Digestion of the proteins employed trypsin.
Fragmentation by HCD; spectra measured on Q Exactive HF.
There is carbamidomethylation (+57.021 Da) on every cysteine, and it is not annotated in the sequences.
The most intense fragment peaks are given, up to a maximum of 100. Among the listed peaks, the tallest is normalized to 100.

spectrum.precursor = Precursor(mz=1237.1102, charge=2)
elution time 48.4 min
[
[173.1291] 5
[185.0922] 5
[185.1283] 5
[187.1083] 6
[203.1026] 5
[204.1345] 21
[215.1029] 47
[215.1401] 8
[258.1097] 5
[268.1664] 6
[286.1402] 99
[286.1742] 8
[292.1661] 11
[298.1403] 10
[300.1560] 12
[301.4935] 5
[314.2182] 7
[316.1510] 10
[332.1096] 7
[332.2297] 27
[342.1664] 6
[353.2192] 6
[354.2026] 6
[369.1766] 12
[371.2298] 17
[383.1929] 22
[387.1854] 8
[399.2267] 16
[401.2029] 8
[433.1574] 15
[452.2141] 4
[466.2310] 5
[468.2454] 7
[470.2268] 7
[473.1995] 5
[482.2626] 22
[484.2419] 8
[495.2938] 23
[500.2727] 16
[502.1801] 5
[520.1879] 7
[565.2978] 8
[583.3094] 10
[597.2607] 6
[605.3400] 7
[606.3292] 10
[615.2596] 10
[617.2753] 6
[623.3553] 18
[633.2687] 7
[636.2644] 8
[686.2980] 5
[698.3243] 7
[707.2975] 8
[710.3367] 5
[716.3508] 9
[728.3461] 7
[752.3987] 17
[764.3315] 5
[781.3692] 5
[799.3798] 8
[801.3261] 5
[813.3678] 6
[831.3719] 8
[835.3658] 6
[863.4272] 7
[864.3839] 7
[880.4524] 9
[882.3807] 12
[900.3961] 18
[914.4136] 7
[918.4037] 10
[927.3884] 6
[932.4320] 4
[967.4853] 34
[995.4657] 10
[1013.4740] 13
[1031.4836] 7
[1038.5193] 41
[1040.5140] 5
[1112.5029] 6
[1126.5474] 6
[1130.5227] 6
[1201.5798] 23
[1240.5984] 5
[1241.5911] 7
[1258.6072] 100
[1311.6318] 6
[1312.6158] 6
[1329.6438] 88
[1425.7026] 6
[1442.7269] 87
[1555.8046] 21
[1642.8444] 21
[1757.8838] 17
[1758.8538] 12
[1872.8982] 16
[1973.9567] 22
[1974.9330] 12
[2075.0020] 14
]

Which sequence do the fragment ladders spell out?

Precursor (2+) at m/z 1237.1102: neutral mass 2472.206 Da.

Starting from water plus a proton (19.018), the y series reads from the C-terminus:
y2 204.1345: +185.1167 = a gap that may be G + K (this step gives no order)
y3 332.2297: +128.0952 = K
y4 495.2938: +163.0641 = Y
y5 623.3553: +128.0615 = Q
y6 752.3987: +129.0434 = E
y7 880.4524: +128.0537 = Q
y8 967.4853: +87.0329 = S
y9 1038.5193: +71.0340 = A
y10 1201.5798: +163.0605 = Y
y11 1258.6072: +57.0274 = G
y12 1329.6438: +71.0366 = A
y13 1442.7269: +113.0831 = L/I
y14 1555.8046: +113.0777 = L/I
y15 1642.8444: +87.0398 = S
y16 1757.8838: +115.0394 = D
y17 1872.8982: +115.0144 = D
y18 1973.9567: +101.0585 = T
y19 2075.0020: +101.0453 = T
From the last y ion to the intact peptide (MH+): 398.21 = an unread stretch

b ladder (N-terminus first), start = proton (1.007):
b2 215.1029: +214.0956 = a gap that may be D + V (this step gives no order)
b3 286.1402: +71.0373 = A
b4 399.2267: +113.0865 = L/I
b5 500.2727: +101.0460 = T
b7 716.3508: +216.0781 = a gap that may be D + T, or E + S (this step gives no order)
b8 831.3719: +115.0211 = D
b9 918.4037: +87.0318 = S
b10 1031.4836: +113.0799 = L/I

These steps get as far as [214.0956]ALTTDDSLLAGYASQEQYK[185.1167], leaving the gaps open. I and L are not distinguished.

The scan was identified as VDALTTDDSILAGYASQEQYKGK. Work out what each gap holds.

VD weighs 214.095, for the gap of 214.0956.
GK weighs 185.116, for the gap of 185.1167.
Whole peptide: calculated 2472.202 Da, measured 2472.206.

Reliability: 99%
Fragment ions: 1258.6072 [y11] | 286.1402 [b3] | 1329.6438 [y12] | 1442.7269 [y13] | 215.1029 [b2] | 1038.5193 [y9] | 967.4853 [y8] | 332.2297 [y3] | 1201.5798 [y10] | 495.2938 [y4] | 1973.9567 [y18] | 482.2626 [b5-H2O] | 1555.8046 [y14] | 204.1345 [y2] | 1642.8444 [y15] | 623.3553 [y5] | 900.3961 [b9-H2O] | 752.3987 [y6] | 371.2298 [a4] | 1757.8838 [y16] | 1872.8982 [y17] | 500.2727 [b5] | 399.2267 [b4] | 433.1574 [internal-TTDD] | 2075.0020 [y19] | 1013.4740 [b10-H2O] | 300.1560 [internal-DAL] | 292.1661 [internal-YK] | 316.1510 [internal-DSI] | 583.3094 [b6-H2O] | 918.4037 [b9] | 298.1403 [internal-DSI-H2O] | 606.3292 [y5-NH3] | 880.4524 [y7] | 716.3508 [b7] | 401.2029 [internal-DALT] | 215.1401 [internal-LT] | 831.3719 [b8] | 286.1742 [internal-ALT] | 1031.4836 [b10] | 1241.5911 [y11-NH3] | 332.1096 [internal-TDD] | 863.4272 [y7-NH3] | 314.2182 [y3-H2O] | 1425.7026 [y13-NH3] | 813.3678 [b8-H2O] | 1311.6318 [y12-H2O] | 1312.6158 [y12-NH3] | 187.1083 [a2] | 268.1664 [internal-ALT-H2O] | 473.1995 [internal-SQEQ] | 258.1097 [internal-QE] | 185.0922 [internal-TT-H2O] | 203.1026 [internal-TT] | 1240.5984 [y11-H2O] | 185.1283 [internal-AL]